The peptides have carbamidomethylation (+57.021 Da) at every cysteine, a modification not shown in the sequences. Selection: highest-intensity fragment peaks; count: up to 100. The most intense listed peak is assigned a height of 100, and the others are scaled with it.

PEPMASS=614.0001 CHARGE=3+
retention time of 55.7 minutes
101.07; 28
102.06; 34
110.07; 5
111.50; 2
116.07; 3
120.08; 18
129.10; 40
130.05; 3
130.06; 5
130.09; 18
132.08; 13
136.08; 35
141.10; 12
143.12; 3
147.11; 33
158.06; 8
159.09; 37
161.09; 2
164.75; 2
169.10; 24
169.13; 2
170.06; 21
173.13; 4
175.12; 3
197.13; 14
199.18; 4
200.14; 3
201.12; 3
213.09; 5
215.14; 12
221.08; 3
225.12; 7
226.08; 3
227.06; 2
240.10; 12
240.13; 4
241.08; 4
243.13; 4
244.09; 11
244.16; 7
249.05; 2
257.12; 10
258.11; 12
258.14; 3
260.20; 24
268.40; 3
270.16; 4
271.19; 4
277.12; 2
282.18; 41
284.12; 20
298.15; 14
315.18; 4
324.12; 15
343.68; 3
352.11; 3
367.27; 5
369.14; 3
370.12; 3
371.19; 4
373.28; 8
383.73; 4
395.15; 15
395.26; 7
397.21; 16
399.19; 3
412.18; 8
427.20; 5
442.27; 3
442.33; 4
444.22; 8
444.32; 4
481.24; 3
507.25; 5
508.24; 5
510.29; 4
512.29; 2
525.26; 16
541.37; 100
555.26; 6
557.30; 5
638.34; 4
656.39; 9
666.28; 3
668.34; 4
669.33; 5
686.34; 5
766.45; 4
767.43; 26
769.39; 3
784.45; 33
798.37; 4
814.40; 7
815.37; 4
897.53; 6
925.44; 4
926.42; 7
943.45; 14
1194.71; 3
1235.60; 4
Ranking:
1. WKELEQEIQDPALIK (99%)
Theoretical neutral mass: 1838.9778 Da | Precursor error: +0.4 ppm | Bonds covered: 13 of 14 | Source protein: Peptide chain release factor 1 (prfA, A0AA87NP85) | Residues: 12-26 | Neutral mass: 1838.978 Da
Peak identities: y1 at 147.11, y2 at 260.20, y3 at 373.28, y4 at 444.32, y5 at 541.37, y5^2+ at 271.19, y6 at 656.39, y7 at 784.45, y8 at 897.53, b2 at 315.18, b3 at 444.22, b4 at 557.30, b5 at 686.34, b5^2+ at 343.68, b6 at 814.40, b7 at 943.45, y1-18 at 129.10, y1-17 at 130.09, y7-18 at 766.45, y7-17 at 767.43, y7-18^2+ at 383.73, b2-17 at 298.15, b3-17 at 427.20, b5-18 at 668.34, b5-17 at 669.33, b6-17^2+ at 399.19, b7-18 at 925.44, b7-17 at 926.42, internal PAL at 282.18, internal DPA at 284.12, internal LEQ at 371.19, internal PALI at 395.26, internal DPAL at 397.21, internal QDPA at 412.18, Imm-Q at 101.07, Imm-E at 102.06, Imm-W at 159.09

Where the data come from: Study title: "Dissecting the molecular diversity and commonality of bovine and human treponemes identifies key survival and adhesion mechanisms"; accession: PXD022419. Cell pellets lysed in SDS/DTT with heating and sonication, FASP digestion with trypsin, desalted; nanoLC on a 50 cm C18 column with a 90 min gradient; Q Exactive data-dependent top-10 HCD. Recorded for this sample: material: cell pellet. The sample was digested using trypsin. The measurements were made on Q Exactive.